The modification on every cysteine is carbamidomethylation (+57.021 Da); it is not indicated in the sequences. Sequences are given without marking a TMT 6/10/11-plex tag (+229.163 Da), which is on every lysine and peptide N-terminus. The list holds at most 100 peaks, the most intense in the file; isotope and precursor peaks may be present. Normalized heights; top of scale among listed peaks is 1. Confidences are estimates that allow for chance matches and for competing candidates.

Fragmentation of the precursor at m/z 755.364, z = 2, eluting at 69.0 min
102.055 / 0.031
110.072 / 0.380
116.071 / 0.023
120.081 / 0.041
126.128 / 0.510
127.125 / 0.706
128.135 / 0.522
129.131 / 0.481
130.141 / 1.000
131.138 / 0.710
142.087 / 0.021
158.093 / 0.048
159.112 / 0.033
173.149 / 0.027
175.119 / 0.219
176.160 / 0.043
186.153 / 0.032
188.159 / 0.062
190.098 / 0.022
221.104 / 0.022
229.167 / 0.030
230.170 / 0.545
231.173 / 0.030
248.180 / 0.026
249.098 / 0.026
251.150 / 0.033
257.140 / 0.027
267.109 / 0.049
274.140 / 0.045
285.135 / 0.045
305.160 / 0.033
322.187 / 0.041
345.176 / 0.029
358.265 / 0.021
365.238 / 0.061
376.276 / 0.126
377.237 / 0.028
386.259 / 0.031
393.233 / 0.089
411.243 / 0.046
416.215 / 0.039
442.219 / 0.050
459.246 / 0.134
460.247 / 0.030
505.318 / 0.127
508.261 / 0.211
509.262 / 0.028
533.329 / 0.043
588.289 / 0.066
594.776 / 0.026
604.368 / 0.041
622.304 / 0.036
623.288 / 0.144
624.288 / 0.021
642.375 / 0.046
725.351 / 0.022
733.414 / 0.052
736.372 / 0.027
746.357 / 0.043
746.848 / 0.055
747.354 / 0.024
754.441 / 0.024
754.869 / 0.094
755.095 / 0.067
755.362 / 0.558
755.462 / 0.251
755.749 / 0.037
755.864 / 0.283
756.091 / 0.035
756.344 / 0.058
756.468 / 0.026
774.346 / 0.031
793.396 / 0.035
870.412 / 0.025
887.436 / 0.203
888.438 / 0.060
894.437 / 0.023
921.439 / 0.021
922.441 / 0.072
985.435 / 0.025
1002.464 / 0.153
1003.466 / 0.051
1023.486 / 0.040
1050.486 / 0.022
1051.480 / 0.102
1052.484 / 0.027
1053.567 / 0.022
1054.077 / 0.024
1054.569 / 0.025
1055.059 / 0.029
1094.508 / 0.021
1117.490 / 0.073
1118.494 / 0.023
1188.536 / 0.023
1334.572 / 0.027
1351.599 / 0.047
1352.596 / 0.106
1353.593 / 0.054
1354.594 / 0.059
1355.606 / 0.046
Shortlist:
#1 YN[Deamidated]DLGEEHFR - 0.99
PTMs: deamidation on N2 | Elemental formula: C64[13C]4H97N16[15N]O22 | Matched intensity: 79% | Cleavages seen: 9 of 9 | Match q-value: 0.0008 | Neutral mass: 1508.713 Da
Matched peaks: 130.141 (reporter ion), 131.138 (reporter ion), 127.125 (reporter ion), 755.362 (precursor++), 230.170 (intact tag), 128.135 (reporter ion), 126.128 (reporter ion), 129.131 (reporter ion), 110.072 (imm. H), 755.864 (precursor++ M+1), 175.119 (y1), 508.261 (b2), 887.436 (y7), 1002.464 (y8), 623.288 (b3), 459.246 (y3), 1051.480 (b7), 393.233 (b1), 1117.490 (y9), 922.441 (b6), 588.289 (y4), 365.238 (a1), 888.438 (y7 M+1), 746.848 (precursor-NH3++), 1003.466 (y8 M+1), 442.219 (y3-NH3), 267.109 (EH internal), 158.093 (y1-NH3), 285.135 (HF internal), 746.357 (precursor-H2O++), 120.081 (imm. F), 322.187 (y2), 1023.486 (a7), 793.396 (b5), 305.160 (y2-NH3), 774.346 (y6), 102.055 (imm. E), 231.173 (intact tag M+1), 460.247 (y3 M+1), 509.262 (b2 M+1), 736.372 (b4), 1052.484 (b7 M+1), 257.140 (HF-CO internal), 249.098 (EH-H2O internal), 594.776 (b8++), 985.435 (y8-NH3), 870.412 (y7-NH3), 747.354 (precursor-NH3++ M+1), 1188.536 (b8), 894.437 (a6), 1118.494 (y9 M+1), 624.288 (b3 M+1)

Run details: Sample: Canis lupus familiaris. Sample conditions: material: blood plasma. The protein sample was treated with trypsin for digestion. Instrument | Q Exactive Plus.